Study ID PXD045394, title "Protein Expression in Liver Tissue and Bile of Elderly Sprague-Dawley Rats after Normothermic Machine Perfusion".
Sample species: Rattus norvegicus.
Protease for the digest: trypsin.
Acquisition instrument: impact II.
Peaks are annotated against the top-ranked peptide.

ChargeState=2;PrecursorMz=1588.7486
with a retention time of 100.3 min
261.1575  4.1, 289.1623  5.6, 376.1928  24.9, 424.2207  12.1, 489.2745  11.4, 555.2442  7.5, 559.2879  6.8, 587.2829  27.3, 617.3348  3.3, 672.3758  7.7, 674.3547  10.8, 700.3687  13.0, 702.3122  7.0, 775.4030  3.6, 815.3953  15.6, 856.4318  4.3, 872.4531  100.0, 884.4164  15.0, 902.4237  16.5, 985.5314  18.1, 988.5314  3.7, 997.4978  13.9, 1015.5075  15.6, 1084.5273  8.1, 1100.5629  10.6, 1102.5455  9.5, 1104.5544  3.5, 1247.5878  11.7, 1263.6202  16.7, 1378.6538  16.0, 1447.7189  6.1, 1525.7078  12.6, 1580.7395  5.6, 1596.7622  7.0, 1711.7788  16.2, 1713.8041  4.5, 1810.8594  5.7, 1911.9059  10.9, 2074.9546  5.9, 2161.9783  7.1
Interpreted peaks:
b2	261.1575
y2	289.1623
y3	376.1928
b3	424.2207
y4	489.2745
internal YYID	555.2442
a4	559.2879
b4	587.2829
y5	617.3348
a5	672.3758
y6	674.3547
b5	700.3687
y7	775.4030
b6	815.3953
y8	872.4531
b7-H2O	884.4164
b7	902.4237
y9	985.5314
b8-H2O	997.4978
b8	1015.5075
b9-H2O	1084.5273
y10	1100.5629
b9	1102.5455
b10-H2O	1247.5878
y11	1263.6202
y12	1378.6538
b12-H2O	1447.7189
y13	1525.7078
b13	1580.7395
y14	1596.7622
y15	1711.7788
y16	1810.8594
y17	1911.9059
y18	2074.9546
y19	2161.9783
Peptide matches:
1) IFYYIDSLSYTVDAFDYDLPTGQISNR 99%
PTMs: none | Molecular formula: C147H210N32O47 | Theoretical neutral mass: 3175.5026 Da | Precursor error: -6.3 ppm | Matched intensity: 95% | Backbone bonds with an ion: 24 of 26 | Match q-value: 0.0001 | Observed mass: 3175.483 Da | Order taken from the database: I1-F2, N26-R27